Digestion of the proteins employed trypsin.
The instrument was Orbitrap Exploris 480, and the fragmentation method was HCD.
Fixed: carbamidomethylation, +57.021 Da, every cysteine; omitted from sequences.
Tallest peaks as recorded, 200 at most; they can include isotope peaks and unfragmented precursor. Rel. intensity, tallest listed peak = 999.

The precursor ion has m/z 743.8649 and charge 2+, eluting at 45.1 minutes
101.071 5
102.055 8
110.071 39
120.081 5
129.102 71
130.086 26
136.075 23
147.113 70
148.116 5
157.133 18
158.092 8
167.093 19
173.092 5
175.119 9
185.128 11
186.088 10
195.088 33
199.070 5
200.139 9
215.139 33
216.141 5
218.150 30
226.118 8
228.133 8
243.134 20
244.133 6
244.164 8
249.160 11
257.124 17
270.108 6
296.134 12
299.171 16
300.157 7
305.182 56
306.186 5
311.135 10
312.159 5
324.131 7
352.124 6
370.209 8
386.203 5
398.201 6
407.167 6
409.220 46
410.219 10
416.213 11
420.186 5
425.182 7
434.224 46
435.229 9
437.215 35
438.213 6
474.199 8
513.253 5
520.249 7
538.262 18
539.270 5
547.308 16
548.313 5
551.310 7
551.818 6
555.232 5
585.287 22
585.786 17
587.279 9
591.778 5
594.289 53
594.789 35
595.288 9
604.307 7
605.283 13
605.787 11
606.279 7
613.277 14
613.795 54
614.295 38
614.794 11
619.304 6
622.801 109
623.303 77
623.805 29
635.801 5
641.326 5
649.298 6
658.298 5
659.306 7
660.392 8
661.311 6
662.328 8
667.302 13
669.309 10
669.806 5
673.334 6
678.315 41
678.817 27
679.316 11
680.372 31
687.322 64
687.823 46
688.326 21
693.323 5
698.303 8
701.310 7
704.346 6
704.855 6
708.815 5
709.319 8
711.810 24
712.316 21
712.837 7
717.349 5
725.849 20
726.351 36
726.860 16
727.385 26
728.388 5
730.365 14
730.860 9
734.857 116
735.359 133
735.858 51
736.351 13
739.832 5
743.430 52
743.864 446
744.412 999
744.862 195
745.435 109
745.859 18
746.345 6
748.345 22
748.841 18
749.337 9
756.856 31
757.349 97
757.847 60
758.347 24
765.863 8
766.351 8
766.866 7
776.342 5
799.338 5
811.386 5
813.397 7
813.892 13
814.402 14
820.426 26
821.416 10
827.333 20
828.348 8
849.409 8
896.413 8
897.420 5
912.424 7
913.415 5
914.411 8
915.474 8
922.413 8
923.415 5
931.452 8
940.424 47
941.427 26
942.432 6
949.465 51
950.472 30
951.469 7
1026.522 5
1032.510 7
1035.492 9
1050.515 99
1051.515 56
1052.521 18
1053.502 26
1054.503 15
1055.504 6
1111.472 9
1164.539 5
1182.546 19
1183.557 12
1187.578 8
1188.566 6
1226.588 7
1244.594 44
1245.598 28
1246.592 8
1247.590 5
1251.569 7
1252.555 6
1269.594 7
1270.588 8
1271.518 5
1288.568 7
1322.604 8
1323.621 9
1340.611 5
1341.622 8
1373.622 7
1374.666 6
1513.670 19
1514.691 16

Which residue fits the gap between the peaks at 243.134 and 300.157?
A difference of 57.023 is observed; it matches glycine (G), residue mass 57.021.

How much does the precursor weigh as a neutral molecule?
From (m/z − 1.00728) × 2 we get 1485.715 Da.

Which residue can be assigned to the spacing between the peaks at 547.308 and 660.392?
The two peaks differ by 113.084; this matches leucine or isoleucine (L/I), residue mass 113.084.

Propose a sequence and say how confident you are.
IEGHTECLIESAK
Confidence: 0.99
Other contenders: none

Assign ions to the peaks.
102.055 (immonium E), 110.071 (immonium H), 129.102 (y1-H2O), 130.086 (y1-NH3), 147.113 (y1), 148.116 (y1+i), 167.093 (int. GH-CO), 195.088 (int. GH), 200.139 (y2-H2O), 215.139 (a2), 216.141 (a2+i), 218.150 (y2), 243.134 (b2), 296.134 (int. GHT), 300.157 (b3), 305.182 (y3), 306.186 (y3+i), 324.131 (int. EGH), 409.220 (a4), 416.213 (y4-H2O), 434.224 (y4), 435.229 (y4+i), 437.215 (b4), 520.249 (b5-H2O), 538.262 (b5), 539.270 (b5+i), 547.308 (y5), 548.313 (y5+i), 585.287 (y10-H2O(2+)), 585.786 (y10-H2O(2+)+i), 591.778 (b10(2+)), 594.289 (y10(2+)), 594.789 (y10(2+)+i), 595.288 (y10(2+)+2i), 613.795 (y11-H2O(2+)), 614.295 (y11-H2O(2+)+i), 614.794 (y11-H2O(2+)+2i), 622.801 (y11(2+)), 623.303 (y11(2+)+i), 623.805 (y11(2+)+2i), 649.298 (b6-H2O), 660.392 (y6), 667.302 (b6), 678.315 (y12-H2O(2+)), 678.817 (y12-H2O(2+)+i), 679.316 (y12-H2O(2+)+2i), 687.322 (y12(2+)), 687.823 (y12(2+)+i), 688.326 (y12(2+)+2i), 734.857 (p-H2O(2+)), 735.359 (p-H2O(2+)+i), 735.858 (p-H2O(2+)+2i), 743.864 (p(2+)), 799.338 (a7), 820.426 (y7), 827.333 (b7), 912.424 (a8), 922.413 (b8-H2O), 923.415 (b8-H2O+i), 931.452 (y8-H2O), 940.424 (b8), 941.427 (b8+i), 942.432 (b8+2i), 949.465 (y8), 950.472 (y8+i), 951.469 (y8+2i), 1032.510 (y9-H2O), 1035.492 (b9-H2O), 1050.515 (y9), 1051.515 (y9+i), 1052.521 (y9+2i), 1053.502 (b9), 1054.503 (b9+i), 1055.504 (b9+2i), 1164.539 (b10-H2O), 1182.546 (b10), 1183.557 (b10+i), 1187.578 (y10), 1226.588 (y11-H2O), 1244.594 (y11), 1245.598 (y11+i), 1246.592 (y11+2i), 1247.590 (y11+3i), 1251.569 (b11-H2O), 1322.604 (b12-H2O), 1340.611 (b12), 1341.622 (b12+i)

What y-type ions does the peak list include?
y1, y2, y3, y4, y5, y6, y7, y8, y9, y10, y11 and y12.

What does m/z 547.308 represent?
m/z 547.308 = y5; the last 5 residues (IESAK), charge 1+.